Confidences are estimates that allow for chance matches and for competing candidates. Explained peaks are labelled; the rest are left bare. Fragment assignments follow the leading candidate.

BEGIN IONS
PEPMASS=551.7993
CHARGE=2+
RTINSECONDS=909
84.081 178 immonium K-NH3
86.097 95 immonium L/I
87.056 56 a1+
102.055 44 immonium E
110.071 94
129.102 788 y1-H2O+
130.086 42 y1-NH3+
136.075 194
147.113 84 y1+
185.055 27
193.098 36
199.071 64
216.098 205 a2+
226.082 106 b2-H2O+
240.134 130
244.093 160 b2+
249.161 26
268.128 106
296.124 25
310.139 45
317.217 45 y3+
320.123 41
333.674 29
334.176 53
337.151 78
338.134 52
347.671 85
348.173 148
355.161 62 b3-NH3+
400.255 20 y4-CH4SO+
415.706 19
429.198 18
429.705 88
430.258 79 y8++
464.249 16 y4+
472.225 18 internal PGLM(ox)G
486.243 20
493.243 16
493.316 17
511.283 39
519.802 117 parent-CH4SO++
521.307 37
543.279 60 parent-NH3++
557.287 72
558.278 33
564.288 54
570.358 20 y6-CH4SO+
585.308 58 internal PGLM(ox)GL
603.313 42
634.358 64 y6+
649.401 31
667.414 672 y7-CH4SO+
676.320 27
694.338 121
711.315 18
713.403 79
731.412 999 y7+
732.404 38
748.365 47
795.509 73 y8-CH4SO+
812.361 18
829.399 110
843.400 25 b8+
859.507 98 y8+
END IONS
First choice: NEKPGLM(ox)GLK
Match confidence: confident
Modified residues: oxidation on M7
Formula: C47H83N13O15S
Mass error: -1.1 ppm
Intensity explained: 66%
Cleavages seen: 7 of 9
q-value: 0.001
Source protein: Glutathione peroxidase (SMACR_06594, A0A8S8ZXK0)
Residues: 175-184
Order not fixed by the main ion series: N1-E2, G5-L6

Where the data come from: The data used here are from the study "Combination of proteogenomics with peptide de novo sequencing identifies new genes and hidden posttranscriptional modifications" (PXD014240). Taxon: Sordaria macrospora. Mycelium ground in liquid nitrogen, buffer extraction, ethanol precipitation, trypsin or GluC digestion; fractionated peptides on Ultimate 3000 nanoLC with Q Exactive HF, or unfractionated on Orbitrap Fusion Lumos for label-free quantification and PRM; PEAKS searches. Conditions of this sample: strain: R19027 (wild type); genotype: wild type; genome: PRJNA391581; material: mycelium; time: 7 days; medium: BMM liquid medium; method: trypsin digestion, pH 8. Proteins were proteolysed with trypsin.